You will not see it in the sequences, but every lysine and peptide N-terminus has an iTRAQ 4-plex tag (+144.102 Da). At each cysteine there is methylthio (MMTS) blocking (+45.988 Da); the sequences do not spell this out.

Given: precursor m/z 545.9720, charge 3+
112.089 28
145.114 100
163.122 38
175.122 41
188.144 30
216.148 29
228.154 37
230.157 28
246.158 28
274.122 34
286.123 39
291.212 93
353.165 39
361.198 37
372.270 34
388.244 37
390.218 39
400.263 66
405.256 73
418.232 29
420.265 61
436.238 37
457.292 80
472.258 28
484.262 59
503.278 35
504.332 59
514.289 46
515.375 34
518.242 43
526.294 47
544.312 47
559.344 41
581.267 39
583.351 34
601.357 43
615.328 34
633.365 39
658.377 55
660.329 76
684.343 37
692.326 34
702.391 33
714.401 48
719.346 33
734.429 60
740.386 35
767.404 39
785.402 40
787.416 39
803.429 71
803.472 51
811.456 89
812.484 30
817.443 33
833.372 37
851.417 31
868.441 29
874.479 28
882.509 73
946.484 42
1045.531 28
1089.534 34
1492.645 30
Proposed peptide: IAAGSGTTVTEVNK (very high)
Modifications: only the fixed ones
Chemical formula: C64[13C]6H122N18[15N]2O24
Calculated mass: 1634.9083 Da
Precursor error: -8.6 ppm
Cleavages seen: 10 of 13
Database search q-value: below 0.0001
Organism: Acidithiobacillus ferrooxidans
Measured neutral mass: 1634.894 Da
Order not fixed by the main ion series: I1-A3, G6-T7
Fragment matches: 291.212: y(1)+, 405.256: y(2)+, 504.332: y(3)+, 633.365: y(4)+, 734.429: y(5)+, 400.263: b(3)+, 457.292: b(4)+, 544.312: b(5)+, 702.391: b(7)+, 803.429: b(8)+, 372.270: a(3)+

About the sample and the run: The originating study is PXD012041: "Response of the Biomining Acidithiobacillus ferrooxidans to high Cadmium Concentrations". The sample material stems from Acidithiobacillus ferrooxidans ATCC 53993. Sample details: strain: ATCC 53993; material: cells; itraq mix: control (114), adapted to 100 mM CdSO4 (115), 60 min shock in 75 mM CdSO4 (116). Protease for the digest: trypsin. Recorded on TripleTOF 5600.